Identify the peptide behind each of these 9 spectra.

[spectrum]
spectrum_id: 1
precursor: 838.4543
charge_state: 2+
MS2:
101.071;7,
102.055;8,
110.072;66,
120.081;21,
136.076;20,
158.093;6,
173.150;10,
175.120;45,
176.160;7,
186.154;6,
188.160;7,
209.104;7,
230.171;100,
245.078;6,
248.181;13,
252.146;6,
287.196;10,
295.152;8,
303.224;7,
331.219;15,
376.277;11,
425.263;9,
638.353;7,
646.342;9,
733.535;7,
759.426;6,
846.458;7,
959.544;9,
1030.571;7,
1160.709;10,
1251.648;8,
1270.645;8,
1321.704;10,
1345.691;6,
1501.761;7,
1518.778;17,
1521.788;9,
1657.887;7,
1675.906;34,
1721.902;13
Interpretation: (+229.16)-TWELSLYELHR
Assignment confidence: secure
Mods: a TMT 6/10/11-plex tag on the N-terminus
Matched intensity: 65%
Taxon: Homo sapiens
Precursor neutral mass: 1674.894 Da
Peak identities:
| m/z | ion |
|---|---|
| 102.06 | imm E |
| 110.07 | imm H |
| 136.08 | imm Y |
| 158.09 | y1-NH3 |
| 175.12 | y1 |
| 230.17 | whole tag |
| 295.15 | y2-NH3 |
| 303.22 | a1 |
| 331.22 | b1 |
| 425.26 | y3 |
| 646.34 | b3 |
| 759.43 | b4 |
| 846.46 | b5 |
| 959.54 | b6 |
| 1030.57 | y8 |
| 1251.65 | b8 |
| 1345.69 | y10 |
| 1675.91 | parent |

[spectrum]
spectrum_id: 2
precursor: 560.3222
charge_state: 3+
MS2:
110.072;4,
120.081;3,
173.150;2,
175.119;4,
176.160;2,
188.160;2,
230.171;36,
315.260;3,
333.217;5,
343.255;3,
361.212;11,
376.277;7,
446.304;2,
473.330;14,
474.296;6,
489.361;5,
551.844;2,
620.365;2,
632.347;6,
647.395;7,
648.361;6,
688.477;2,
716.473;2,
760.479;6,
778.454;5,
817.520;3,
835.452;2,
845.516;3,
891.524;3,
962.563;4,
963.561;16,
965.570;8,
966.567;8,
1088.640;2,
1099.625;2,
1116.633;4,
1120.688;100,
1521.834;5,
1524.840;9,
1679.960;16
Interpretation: (+229.16)-K(+229.16)EEPSSIFQR
Assignment confidence: probable
Mods: a TMT 6/10/11-plex tag on the N-terminus and a TMT 6/10/11-plex tag on K1
Matched intensity: 20%
Taxon: Homo sapiens
Precursor neutral mass: 1677.945 Da
Peak identities:
| m/z | ion |
|---|---|
| 120.08 | imm F |
| 175.12 | y1 |
| 230.17 | whole tag |
| 632.35 | y5-H2O |
| 688.48 | a2 |
| 716.47 | b2 |
| 817.52 | a3 |
| 845.52 | b3 |
| 1088.64 | a6 |
| 1099.63 | b6-NH3 |
| 1116.63 | b6 |

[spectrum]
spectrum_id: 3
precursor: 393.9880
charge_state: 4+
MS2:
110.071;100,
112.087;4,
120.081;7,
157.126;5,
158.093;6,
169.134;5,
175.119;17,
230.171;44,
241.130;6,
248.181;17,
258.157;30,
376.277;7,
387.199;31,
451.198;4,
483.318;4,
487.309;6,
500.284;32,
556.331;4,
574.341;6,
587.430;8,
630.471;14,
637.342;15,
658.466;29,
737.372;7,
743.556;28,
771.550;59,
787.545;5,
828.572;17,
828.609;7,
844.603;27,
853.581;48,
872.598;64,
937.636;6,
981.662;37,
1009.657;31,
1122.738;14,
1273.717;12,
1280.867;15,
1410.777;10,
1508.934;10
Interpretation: (+229.16)-K(+229.16)ALTHLEM(+15.99)R
Assignment confidence: secure
Mods: a TMT 6/10/11-plex tag on the N-terminus, a TMT 6/10/11-plex tag on K1 and oxidation on M8
Matched intensity: 75%
Taxon: Homo sapiens
Precursor neutral mass: 1571.923 Da
Peak identities:
| m/z | ion |
|---|---|
| 110.07 | imm H |
| 112.09 | imm R-NH3 |
| 158.09 | y1-NH3 |
| 175.12 | y1 |
| 230.17 | whole tag |
| 258.16 | y2-CH4SO |
| 387.20 | y3-CH4SO |
| 451.20 | y3 |
| 500.28 | y4-CH4SO |
| 587.43 | b1 |
| 630.47 | a2 |
| 637.34 | y5-CH4SO |
| 658.47 | b2 |
| 743.56 | a3 |
| 771.55 | b3 |
| 844.60 | a4 |
| 872.60 | b4 |
| 981.66 | a5 |
| 1009.66 | b5 |
| 1122.74 | b6 |

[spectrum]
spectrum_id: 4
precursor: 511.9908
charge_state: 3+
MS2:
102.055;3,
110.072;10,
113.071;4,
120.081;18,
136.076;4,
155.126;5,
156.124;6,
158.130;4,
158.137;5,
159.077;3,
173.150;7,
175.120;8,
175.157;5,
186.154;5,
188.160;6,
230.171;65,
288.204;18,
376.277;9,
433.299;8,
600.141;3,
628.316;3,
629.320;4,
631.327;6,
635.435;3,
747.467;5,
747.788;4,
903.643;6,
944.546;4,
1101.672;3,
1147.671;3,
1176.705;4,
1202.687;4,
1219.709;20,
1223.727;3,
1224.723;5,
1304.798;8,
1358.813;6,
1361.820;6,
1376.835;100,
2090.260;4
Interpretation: (+229.16)-GNTELK(+229.16)GK(+229.16)
Assignment confidence: probable
Mods: a TMT 6/10/11-plex tag on the N-terminus, a TMT 6/10/11-plex tag on K6 and a TMT 6/10/11-plex tag on K8
Matched intensity: 25%
Taxon: Homo sapiens
Precursor neutral mass: 1532.951 Da
Peak identities:
| m/z | ion |
|---|---|
| 102.06 | imm E |
| 230.17 | whole tag |
| 376.28 | y1 |
| 433.30 | y2 |
| 631.33 | b4 |
| 903.64 | y4 |
| 1101.67 | b6 |

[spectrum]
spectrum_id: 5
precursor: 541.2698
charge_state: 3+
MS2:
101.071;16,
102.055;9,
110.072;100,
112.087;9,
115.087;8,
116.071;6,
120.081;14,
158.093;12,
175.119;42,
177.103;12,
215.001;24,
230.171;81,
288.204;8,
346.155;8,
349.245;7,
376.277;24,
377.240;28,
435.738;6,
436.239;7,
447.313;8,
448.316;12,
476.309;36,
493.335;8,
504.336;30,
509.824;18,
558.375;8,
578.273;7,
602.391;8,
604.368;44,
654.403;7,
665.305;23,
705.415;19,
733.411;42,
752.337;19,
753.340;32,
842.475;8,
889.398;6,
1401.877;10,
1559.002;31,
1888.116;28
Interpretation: (+229.16)-FVQEHSSSQGMR
Assignment confidence: secure
Mods: a TMT 6/10/11-plex tag on the N-terminus
Matched intensity: 65%
Taxon: Homo sapiens
Precursor neutral mass: 1620.788 Da
Peak identities:
| m/z | ion |
|---|---|
| 101.07 | imm Q |
| 102.06 | imm E |
| 110.07 | imm H |
| 112.09 | imm R-NH3 |
| 120.08 | imm F |
| 158.09 | y1-NH3 |
| 175.12 | y1 |
| 230.17 | whole tag |
| 346.16 | y3-NH3 |
| 349.25 | a1 |
| 377.24 | b1 |
| 435.74 | b5++ |
| 448.32 | a2 |
| 476.31 | b2 |
| 578.27 | y5 |
| 604.37 | b3 |
| 665.31 | y6 |
| 705.42 | a4 |
| 733.41 | b4 |
| 752.34 | y7 |
| 889.40 | y8 |

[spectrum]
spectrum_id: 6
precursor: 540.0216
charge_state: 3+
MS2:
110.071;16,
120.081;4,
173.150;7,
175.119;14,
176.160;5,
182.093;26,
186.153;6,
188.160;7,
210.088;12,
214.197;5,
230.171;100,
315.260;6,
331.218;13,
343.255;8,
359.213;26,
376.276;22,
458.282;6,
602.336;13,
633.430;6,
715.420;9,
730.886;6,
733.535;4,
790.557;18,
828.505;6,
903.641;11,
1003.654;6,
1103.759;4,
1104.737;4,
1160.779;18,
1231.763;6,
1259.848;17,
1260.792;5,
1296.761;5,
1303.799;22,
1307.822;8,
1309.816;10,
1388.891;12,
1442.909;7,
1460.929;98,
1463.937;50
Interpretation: (+229.16)-EVGSIIGK(+229.16)K(+229.16)
Assignment confidence: secure
Mods: a TMT 6/10/11-plex tag on the N-terminus, a TMT 6/10/11-plex tag on K8 and a TMT 6/10/11-plex tag on K9
Matched intensity: 43%
Precursor neutral mass: 1617.043 Da
Peak identities:
| m/z | ion |
|---|---|
| 230.17 | whole tag |
| 331.22 | a1 |
| 359.21 | b1 |
| 376.28 | y1 |
| 458.28 | b2 |
| 602.34 | b4 |
| 715.42 | b5 |
| 733.54 | y2 |
| 790.56 | y3 |
| 828.51 | b6 |
| 903.64 | y4 |
| 1103.76 | y6 |
| 1160.78 | y7 |
| 1259.85 | y8 |

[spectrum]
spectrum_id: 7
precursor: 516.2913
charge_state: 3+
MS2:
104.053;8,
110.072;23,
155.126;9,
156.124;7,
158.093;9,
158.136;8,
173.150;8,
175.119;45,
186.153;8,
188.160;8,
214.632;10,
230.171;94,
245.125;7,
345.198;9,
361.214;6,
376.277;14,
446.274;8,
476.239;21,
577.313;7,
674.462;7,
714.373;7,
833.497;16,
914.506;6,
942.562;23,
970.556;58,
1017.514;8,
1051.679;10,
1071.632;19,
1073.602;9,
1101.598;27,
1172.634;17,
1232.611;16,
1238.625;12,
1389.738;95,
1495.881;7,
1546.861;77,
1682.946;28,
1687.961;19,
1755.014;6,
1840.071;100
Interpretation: (+229.16)-MDK(+229.16)HMAISR
Assignment confidence: secure
Mods: a TMT 6/10/11-plex tag on the N-terminus and a TMT 6/10/11-plex tag on K3
Matched intensity: 56%
Taxon: Homo sapiens
Precursor neutral mass: 1545.852 Da
Peak identities:
| m/z | ion |
|---|---|
| 104.05 | imm M |
| 110.07 | imm H |
| 158.09 | y1-NH3 |
| 175.12 | y1 |
| 214.63 | y4-H2O++ |
| 230.17 | whole tag |
| 245.13 | y2-NH3 |
| 361.21 | b1 |
| 446.27 | y4 |
| 476.24 | b2 |
| 577.31 | y5 |
| 714.37 | y6 |
| 833.50 | b3 |
| 942.56 | a4 |
| 970.56 | b4 |
| 1071.63 | y7 |
| 1073.60 | a5 |
| 1101.60 | b5 |
| 1172.63 | b6 |
| 1546.86 | parent |

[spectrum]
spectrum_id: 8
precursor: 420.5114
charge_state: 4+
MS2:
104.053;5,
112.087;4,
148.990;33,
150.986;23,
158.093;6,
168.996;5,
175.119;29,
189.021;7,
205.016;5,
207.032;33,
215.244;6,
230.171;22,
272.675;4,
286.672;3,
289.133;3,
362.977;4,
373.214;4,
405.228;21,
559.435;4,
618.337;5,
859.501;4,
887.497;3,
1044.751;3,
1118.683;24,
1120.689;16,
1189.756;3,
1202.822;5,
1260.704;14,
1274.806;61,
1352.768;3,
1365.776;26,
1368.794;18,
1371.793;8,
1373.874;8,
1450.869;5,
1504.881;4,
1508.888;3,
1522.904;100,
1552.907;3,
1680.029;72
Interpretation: (+229.16)-K(+229.16)K(+229.16)QSDVMR
Assignment confidence: probable
Mods: a TMT 6/10/11-plex tag on the N-terminus, a TMT 6/10/11-plex tag on K1 and a TMT 6/10/11-plex tag on K2
Matched intensity: 27%
Taxon: Homo sapiens
Precursor neutral mass: 1678.016 Da
Peak identities:
| m/z | ion |
|---|---|
| 104.05 | imm M |
| 112.09 | imm R-NH3 |
| 158.09 | y1-NH3 |
| 175.12 | y1 |
| 230.17 | whole tag |
| 289.13 | y2-NH3 |
| 405.23 | y3 |
| 559.44 | a1 |
| 1044.75 | a3 |
| 1274.81 | b5 |
| 1373.87 | b6 |

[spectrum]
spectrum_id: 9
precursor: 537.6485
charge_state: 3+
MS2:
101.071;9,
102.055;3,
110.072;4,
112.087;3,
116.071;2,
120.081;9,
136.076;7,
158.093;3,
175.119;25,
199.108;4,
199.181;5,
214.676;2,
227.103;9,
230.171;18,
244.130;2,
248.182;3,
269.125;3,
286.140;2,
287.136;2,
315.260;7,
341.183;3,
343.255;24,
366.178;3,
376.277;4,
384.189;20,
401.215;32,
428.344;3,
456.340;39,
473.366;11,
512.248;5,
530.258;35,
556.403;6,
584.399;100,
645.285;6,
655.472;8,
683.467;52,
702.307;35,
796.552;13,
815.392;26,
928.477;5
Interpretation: (+229.16)-LIQVLIGDEPER
Assignment confidence: secure
Mods: a TMT 6/10/11-plex tag on the N-terminus
Matched intensity: 89%
Taxon: Homo sapiens
Precursor neutral mass: 1609.924 Da
Peak identities:
| m/z | ion |
|---|---|
| 101.07 | imm Q |
| 102.06 | imm E |
| 112.09 | imm R-NH3 |
| 158.09 | y1-NH3 |
| 175.12 | y1 |
| 199.11 | internal-EP-CO |
| 227.10 | internal-EP |
| 230.17 | whole tag |
| 286.14 | internal-IGD |
| 287.14 | y2-NH3 |
| 315.26 | a1 |
| 343.26 | b1 |
| 384.19 | y3-NH3 |
| 401.22 | y3 |
| 428.34 | a2 |
| 456.34 | b2 |
| 512.25 | y4-H2O |
| 530.26 | y4 |
| 556.40 | a3 |
| 584.40 | b3 |
| 645.29 | y5 |
| 655.47 | a4 |
| 683.47 | b4 |
| 702.31 | y6 |
| 796.55 | b5 |
| 815.39 | y7 |
| 928.48 | y8 |

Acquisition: Species of origin: Homo sapiens. Proteins were proteolysed with trypsin. The instrument used was Q Exactive HF-X. Multiply charged fragments may be listed at their singly charged m/z, since the data were charge-deconvoluted.